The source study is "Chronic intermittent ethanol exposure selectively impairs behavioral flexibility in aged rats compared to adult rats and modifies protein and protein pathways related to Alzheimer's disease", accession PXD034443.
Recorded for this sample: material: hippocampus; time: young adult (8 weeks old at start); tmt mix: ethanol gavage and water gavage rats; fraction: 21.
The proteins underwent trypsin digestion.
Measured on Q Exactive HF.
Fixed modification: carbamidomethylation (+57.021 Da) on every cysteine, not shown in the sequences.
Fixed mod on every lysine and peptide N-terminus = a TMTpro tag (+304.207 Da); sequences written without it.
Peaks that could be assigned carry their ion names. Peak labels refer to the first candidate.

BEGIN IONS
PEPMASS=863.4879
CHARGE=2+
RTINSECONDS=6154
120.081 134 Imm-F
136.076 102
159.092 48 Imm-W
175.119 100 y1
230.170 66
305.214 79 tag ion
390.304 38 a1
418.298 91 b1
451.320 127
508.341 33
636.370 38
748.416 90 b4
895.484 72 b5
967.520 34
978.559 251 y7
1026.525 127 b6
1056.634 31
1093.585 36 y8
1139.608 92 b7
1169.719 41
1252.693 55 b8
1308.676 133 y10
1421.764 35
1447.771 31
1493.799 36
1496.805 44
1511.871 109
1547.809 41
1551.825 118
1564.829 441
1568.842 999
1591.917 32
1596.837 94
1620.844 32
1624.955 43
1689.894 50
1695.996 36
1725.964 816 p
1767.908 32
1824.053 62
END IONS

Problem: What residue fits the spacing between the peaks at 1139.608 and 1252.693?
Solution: Delta = 113.085; match: leucine or isoleucine (L/I) (residue mass 113.084).

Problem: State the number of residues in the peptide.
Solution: 11 residues.

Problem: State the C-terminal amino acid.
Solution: It is arginine (R).

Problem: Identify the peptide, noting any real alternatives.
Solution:
  LSQDFMILWLR | 99%

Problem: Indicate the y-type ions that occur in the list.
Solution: y1, y7, y8 and y10.